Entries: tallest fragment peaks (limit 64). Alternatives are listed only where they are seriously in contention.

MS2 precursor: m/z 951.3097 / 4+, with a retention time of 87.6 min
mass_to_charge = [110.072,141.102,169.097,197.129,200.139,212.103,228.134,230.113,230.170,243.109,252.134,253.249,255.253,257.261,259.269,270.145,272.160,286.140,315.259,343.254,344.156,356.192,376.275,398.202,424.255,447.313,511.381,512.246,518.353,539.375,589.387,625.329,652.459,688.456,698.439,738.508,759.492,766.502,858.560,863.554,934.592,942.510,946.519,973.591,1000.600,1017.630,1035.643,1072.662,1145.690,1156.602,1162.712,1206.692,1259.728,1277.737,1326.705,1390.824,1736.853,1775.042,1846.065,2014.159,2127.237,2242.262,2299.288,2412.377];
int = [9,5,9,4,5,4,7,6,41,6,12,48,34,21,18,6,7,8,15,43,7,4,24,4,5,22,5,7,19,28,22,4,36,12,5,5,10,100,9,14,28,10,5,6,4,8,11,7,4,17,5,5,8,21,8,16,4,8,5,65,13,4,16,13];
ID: (tmt)-IPVINPATQNIIGDIPAATK(tmt)EDVDVAVAAAK(tmt) - secure
PTMs: a TMT 6/10/11-plex tag on the N-terminus, a TMT 6/10/11-plex tag on K20 and a TMT 6/10/11-plex tag on K31
Monoisotopic mass: 3801.1860 Da
Matched intensity: 80%
Source protein: Aminoaldehyde dehydrogenase 2, peroxisomal (AMADH2, Q93YB2)
Species: Pisum sativum
Fragment annotation:
* 141.102 = PA-CO internal
* 169.097 = PA internal
* 197.129 = PV internal
* 200.139 = IN-CO internal
* 212.103 = NP internal
* 228.134 = IN internal
* 230.113 = TQ internal
* 230.170 = tag ion
* 243.109 = QN internal
* 252.134 = PAT-H2O internal
* 270.145 = PAT internal
* 286.140 = IGD internal
* 315.259 = a1
* 343.254 = b1
* 344.156 = TQN internal
* 356.192 = QNI internal
* 376.275 = y1
* 398.202 = PATQ internal
* 424.255 = PVIN internal
* 447.313 = y2
* 511.381 = a3
* 512.246 = PATQN internal
* 518.353 = y3
* 539.375 = b3
* 589.387 = y4
* 625.329 = PATQNI internal
* 652.459 = b4
* 688.456 = y5
* 698.439 = PAATK(tmt) internal
* 738.508 = a5
* 759.492 = y6
* 766.502 = b5
* 858.560 = y7
* 863.554 = b6
* 934.592 = b7
* 973.591 = y8
* 1017.630 = b8-H2O
* 1035.643 = b8
* 1072.662 = y9
* 1145.690 = b9-H2O
* 1206.692 = y20++
* 1259.728 = b10-H2O
* 1277.737 = b10
* 1390.824 = b11
* 1775.042 = y13
* 1846.065 = y14
* 2014.159 = y16
* 2127.237 = y17
* 2242.262 = y18
* 2299.288 = y19
* 2412.377 = y20

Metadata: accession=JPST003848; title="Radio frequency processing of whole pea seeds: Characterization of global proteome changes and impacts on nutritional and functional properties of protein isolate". Taxon: Lathyrus oleraceus subsp. oleraceus. Recorded for this sample: material: seed protein isolate. The protease used was trypsin. Acquisition was done on Q Exactive.